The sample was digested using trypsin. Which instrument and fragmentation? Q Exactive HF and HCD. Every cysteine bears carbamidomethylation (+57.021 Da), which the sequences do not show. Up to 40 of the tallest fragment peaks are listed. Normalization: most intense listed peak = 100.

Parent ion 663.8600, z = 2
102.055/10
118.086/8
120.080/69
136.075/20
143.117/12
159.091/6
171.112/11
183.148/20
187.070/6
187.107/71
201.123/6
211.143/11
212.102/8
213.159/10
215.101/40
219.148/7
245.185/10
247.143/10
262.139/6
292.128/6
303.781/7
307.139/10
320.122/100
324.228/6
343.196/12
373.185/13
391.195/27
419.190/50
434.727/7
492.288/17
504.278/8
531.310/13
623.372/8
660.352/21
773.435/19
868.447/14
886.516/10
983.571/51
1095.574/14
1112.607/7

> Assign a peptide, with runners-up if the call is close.
DVEPLIEGLVDK
Estimated probability: 0.99
Also possible: nothing close

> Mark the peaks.
imm. E at 102.055, a2 at 187.107, b2 at 215.101, y2 at 262.139, int PLI at 324.228, y3-H2O at 343.196, y9 2+ at 492.288, y5 at 531.310, int PLIEGL at 623.372, y6 at 660.352, y7 at 773.435, y8 at 886.516, y9 at 983.571, y10 at 1112.607

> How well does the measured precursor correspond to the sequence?
Using the theoretical m/z of 663.8612, one obtains an error of -1.8 ppm.